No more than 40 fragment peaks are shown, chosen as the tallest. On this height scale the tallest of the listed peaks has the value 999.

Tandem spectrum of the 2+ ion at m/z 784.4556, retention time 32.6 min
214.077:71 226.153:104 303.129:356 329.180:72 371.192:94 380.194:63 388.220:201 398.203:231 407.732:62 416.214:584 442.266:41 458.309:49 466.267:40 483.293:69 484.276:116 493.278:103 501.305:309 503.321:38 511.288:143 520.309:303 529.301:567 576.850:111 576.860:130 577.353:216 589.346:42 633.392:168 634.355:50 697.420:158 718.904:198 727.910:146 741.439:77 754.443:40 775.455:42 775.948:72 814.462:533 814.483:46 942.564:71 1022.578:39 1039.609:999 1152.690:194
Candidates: {"SSGALLPKPQMRGLL": "99%"}
PTMs: none
Monoisotopic mass: 1566.8916 Da
Mass error: +3.2 ppm
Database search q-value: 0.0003
From protein: Cytochrome c oxidase subunit 6C (Cox6c, Q9CPQ1)
Protein's organism: Mus musculus
Measured neutral mass: 1566.897 Da
Identified fragments: 226.153: PK internal; 303.129: b(4); 329.180: SGAL internal; 388.220: a(5); 398.203: b(5)-H2O; 407.732: y(7)++; 416.214: b(5); 458.309: y(4); 501.305: a(6); 511.288: b(6)-H2O; 520.309: y(9)++; 529.301: b(6); 576.850: y(10)++; 589.346: y(5); 633.392: y(11)++; 697.420: y(13)++; 718.904: b(14)++; 754.443: b(8); 775.455: prec-H2O++; 775.948: prec-NH3++; 814.462: y(7); 942.564: y(8); 1022.578: y(9)-NH3; 1039.609: y(9); 1152.690: y(10)

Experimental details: The material is from Mus musculus. Sample details: material: pancreas; extract: endogenous peptide extract. The experiment did not involve protease digestion of the sample. Instrument for these spectra: timsTOF HT.